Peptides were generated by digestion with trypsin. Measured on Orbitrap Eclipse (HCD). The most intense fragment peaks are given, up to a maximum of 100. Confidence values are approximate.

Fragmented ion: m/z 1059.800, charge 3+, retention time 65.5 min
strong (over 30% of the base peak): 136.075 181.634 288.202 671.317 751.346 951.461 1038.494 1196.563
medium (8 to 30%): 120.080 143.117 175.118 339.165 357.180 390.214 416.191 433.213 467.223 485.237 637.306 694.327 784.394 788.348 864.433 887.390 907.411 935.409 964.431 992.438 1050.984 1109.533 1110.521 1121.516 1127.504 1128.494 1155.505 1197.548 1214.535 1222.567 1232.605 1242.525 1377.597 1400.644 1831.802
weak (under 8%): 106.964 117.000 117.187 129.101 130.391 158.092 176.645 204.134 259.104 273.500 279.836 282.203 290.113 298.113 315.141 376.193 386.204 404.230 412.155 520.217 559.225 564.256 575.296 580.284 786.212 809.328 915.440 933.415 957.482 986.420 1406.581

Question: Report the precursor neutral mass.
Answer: 3176.378 Da = 3 × (m/z − 1.00728).

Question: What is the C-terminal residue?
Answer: Residue: arginine (R).

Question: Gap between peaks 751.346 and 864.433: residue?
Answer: The observed gap, 113.087, agrees with the residue mass of leucine or isoleucine (L/I), 113.084.

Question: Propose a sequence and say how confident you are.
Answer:
* VC[+57.0215]GRGGGGSFGYSYGGGSGGGFSASSLGGGFGGGSR [very strong, 99%]

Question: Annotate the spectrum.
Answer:
- 120.08: F immonium
- 136.08: Y immonium
- 158.09: y1-NH3
- 175.12: y1
- 259.10: internal-GGGS
- 376.19: y4
- 416.19: y5-NH3
- 433.21: y5
- 467.22: y11-H2O++
- 580.28: y6
- 637.31: y7
- 694.33: y8
- 751.35: y9
- 788.35: b9
- 864.43: y10
- 935.41: b10
- 951.46: y11
- 992.44: b11
- 1038.49: y12
- 1109.53: y13
- 1127.50: a12
- 1155.51: b12
- 1196.56: y14
- 1214.54: a13
- 1242.53: b13
- 1400.64: y16

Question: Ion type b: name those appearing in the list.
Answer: b9, b10, b11, b12 and b13.

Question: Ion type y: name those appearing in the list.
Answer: y1, y4, y5, y6, y7, y8, y9, y10, y11, y12, y13, y14 and y16.

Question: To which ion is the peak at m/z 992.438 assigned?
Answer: What appears at m/z 992.438 is b11, namely the first 11 residues (VCGRGGGGSFG), charge 1+.

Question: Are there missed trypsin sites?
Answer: Missed cleavage count: 1; located after R4.